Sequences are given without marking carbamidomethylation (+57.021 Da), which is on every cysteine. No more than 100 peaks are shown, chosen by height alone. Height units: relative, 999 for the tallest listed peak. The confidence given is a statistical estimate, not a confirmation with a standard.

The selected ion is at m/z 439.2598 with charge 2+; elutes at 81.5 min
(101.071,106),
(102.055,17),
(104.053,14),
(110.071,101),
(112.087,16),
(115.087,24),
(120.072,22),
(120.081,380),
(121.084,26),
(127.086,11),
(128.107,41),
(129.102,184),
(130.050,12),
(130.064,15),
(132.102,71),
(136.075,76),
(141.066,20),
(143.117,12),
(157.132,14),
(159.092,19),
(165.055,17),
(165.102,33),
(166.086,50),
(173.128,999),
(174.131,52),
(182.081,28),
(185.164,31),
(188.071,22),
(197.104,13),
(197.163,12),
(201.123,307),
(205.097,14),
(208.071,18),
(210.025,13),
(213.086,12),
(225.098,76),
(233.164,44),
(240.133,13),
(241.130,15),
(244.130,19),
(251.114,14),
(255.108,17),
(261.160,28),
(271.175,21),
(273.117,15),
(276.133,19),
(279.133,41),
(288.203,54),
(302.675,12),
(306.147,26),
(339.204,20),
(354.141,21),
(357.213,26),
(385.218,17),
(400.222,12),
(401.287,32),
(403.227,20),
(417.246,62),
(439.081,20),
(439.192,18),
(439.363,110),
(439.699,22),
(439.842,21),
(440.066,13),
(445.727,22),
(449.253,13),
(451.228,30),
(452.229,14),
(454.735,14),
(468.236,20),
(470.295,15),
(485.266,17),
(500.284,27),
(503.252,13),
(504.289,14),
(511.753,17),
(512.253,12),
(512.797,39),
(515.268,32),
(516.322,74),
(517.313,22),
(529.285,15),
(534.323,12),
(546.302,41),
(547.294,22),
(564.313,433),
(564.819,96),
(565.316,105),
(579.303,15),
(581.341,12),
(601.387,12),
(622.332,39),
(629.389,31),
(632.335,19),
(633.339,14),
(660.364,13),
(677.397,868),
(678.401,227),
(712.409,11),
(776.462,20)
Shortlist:
1. TVLFERL | 98%
Calculated monoisotopic mass: 876.5069 Da; Mass error: -2.1 ppm; Bond coverage: 6 of 6; Measured neutral mass: 876.505 Da
Matched peaks: [(132.102, "y1"), (288.203, "y2"), (417.246, "y3"), (564.313, "y4"), (677.397, "y5"), (339.204, "y5++"), (776.462, "y6"), (201.123, "b2"), (271.175, "y2-NH3"), (400.222, "y3-NH3"), (546.302, "y4-H2O"), (660.364, "y5-NH3"), (173.128, "a2"), (233.164, "internal LF-CO"), (261.160, "internal LF"), (102.055, "imm(E)"), (112.087, "imm(R-NH3)"), (120.081, "imm(F)"), (121.084, "imm(F) isotope"), (174.131, "a2 isotope"), (565.316, "y4 isotope"), (678.401, "y5 isotope")]

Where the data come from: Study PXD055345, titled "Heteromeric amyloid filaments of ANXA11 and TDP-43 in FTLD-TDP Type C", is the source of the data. The sample was taken from Homo sapiens. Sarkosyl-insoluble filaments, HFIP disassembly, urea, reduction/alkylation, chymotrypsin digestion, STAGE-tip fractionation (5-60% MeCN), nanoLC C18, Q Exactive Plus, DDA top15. Enzymatic digestion was performed using chymotrypsin. Precursors were fragmented using HCD; instrument: Q Exactive Plus.